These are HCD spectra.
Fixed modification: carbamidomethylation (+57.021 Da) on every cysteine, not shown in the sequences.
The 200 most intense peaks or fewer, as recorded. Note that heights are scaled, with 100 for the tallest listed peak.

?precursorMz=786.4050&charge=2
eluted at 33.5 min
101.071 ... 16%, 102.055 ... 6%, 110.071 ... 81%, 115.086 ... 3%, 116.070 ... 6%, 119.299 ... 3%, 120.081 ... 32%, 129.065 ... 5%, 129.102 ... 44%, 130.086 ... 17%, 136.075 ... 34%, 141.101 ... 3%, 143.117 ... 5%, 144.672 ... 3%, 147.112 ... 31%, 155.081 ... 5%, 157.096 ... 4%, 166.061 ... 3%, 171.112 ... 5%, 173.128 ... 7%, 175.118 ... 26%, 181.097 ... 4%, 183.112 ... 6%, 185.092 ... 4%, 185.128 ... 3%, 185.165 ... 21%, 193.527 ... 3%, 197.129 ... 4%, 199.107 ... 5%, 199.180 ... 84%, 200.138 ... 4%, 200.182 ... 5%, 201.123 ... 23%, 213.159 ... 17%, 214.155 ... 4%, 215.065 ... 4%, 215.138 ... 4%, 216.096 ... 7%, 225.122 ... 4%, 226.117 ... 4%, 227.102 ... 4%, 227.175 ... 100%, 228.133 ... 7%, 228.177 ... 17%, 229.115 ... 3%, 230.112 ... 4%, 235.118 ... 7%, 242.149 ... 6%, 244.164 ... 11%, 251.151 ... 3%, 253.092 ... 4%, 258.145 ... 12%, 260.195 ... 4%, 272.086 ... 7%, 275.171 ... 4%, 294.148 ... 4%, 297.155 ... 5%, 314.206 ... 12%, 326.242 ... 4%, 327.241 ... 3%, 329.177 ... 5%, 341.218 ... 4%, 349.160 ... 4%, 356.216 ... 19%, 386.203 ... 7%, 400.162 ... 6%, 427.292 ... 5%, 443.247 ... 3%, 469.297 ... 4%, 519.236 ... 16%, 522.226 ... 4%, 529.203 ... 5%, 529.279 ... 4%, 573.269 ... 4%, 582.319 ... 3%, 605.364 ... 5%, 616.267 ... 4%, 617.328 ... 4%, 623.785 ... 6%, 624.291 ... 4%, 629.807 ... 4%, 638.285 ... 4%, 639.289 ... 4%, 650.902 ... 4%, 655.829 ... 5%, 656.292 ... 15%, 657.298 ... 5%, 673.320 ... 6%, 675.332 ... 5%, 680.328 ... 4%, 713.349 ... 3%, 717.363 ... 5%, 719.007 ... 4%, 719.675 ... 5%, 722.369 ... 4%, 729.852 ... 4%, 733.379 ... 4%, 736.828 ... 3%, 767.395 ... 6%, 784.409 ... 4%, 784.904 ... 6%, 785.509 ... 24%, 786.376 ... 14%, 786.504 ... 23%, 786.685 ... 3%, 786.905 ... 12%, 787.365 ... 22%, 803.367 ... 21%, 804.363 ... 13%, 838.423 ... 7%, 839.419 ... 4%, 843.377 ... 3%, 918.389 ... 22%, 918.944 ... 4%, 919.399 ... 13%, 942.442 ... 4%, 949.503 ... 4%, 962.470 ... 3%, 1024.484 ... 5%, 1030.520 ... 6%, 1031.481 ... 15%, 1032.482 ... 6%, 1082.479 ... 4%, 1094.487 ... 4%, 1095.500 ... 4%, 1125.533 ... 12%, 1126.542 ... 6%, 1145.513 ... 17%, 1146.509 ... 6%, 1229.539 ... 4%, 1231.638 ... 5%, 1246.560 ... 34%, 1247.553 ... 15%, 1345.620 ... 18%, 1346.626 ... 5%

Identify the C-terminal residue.
Lysine (K).

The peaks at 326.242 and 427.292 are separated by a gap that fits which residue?
The spacing comes out at 101.050. That corresponds to threonine (T), residue mass 101.048.

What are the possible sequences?
ILVTNLDFHDEQK
ID confidence: very strong, 99%

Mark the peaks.
101.071 [imm(Q)], 102.055 [imm(E)], 110.071 [imm(H)], 120.081 [imm(F)], 129.102 [y1-H2O], 130.086 [y1-NH3], 147.112 [y1], 173.128 [internal-VT-CO], 183.112 [internal-VT-H2O], 185.165 [internal-LV-CO], 199.180 [a2], 200.138 [internal-NL-CO], 200.182 [a2 isotope], 201.123 [internal-VT], 213.159 [internal-LV], 216.096 [internal-TN], 227.175 [b2], 228.133 [internal-NL], 228.177 [b2 isotope], 229.115 [internal-LD], 253.092 [internal-HD], 258.145 [y2-NH3], 275.171 [y2], 314.206 [internal-LVT], 326.242 [b3], 386.203 [y3-H2O], 400.162 [internal-DFH], 427.292 [b4], 519.236 [y4], 529.203 [internal-FHDE], 573.269 [y9^2+], 623.785 [y10^2+], 624.291 [y10^2+ isotope], 638.285 [y5-H2O], 656.292 [y5], 657.298 [y5 isotope], 673.320 [y11^2+], 713.349 [b12^2+], 729.852 [y12^2+], 803.367 [y6], 918.389 [y7], 919.399 [y7 isotope], 1031.481 [y8], 1032.482 [y8 isotope], 1145.513 [y9], 1146.509 [y9 isotope], 1229.539 [y10-NH3], 1246.560 [y10], 1247.553 [y10 isotope], 1345.620 [y11], 1346.626 [y11 isotope]

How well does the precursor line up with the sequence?
From the calculated m/z, 786.4068, an error of -2.3 ppm follows.